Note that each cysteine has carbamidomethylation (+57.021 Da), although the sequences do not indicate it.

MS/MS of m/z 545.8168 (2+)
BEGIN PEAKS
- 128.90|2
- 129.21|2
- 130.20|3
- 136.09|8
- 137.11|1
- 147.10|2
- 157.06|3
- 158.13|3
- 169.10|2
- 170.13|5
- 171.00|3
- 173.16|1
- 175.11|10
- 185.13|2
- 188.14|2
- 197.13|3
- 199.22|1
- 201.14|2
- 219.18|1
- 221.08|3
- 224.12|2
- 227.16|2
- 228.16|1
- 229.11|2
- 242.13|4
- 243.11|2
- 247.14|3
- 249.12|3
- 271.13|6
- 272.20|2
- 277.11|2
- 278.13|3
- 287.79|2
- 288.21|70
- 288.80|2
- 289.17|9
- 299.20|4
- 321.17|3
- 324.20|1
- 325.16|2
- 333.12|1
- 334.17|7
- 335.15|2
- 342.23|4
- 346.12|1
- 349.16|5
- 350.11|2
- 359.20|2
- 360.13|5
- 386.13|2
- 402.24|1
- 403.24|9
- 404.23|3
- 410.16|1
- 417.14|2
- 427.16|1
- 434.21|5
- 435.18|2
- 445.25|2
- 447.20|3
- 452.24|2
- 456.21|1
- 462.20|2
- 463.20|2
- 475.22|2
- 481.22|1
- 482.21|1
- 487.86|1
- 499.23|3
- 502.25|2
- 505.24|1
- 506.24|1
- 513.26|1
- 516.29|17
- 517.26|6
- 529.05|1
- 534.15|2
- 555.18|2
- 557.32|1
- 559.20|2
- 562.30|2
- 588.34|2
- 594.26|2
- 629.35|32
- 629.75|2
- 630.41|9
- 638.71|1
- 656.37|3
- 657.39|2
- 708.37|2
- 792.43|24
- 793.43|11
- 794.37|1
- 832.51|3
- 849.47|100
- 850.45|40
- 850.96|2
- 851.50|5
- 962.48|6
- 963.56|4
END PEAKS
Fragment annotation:
y1	175.11
y2	288.21
y3	403.24
y4	516.29
y5	629.35
y6	792.43
y7	849.47
y8	962.48
b3	242.13
b4	299.20
b5	462.20
y1-18	157.06
y1-17	158.13
y4-17	499.23
y7-17	832.51
b3-18	224.12
a5	434.21
imm. Y	136.09
y3+i	404.23
y6+i	793.43
y7+i	850.45
y8+i	963.56
Interpretation: GAIGYILDLR
Reliability: near certain, 99%
Modified residues: none
Molecular formula: C50H83N13O14
Calculated mass: 1089.6182 Da
Mass error: +0.7 ppm
Explained intensity: 66%
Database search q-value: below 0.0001
Precursor neutral mass: 1089.619 Da
Stretches of unproven order: G1-A2

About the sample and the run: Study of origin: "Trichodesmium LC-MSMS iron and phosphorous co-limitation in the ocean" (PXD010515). The origin of the sample is Trichodesmium erythraeum IMS101. Recorded for this sample: strain: IMS101. Digested with trypsin. Measurements were performed with Orbitrap Fusion as the instrument. Low-resolution MS/MS; allow 0.5 m/z on fragment masses.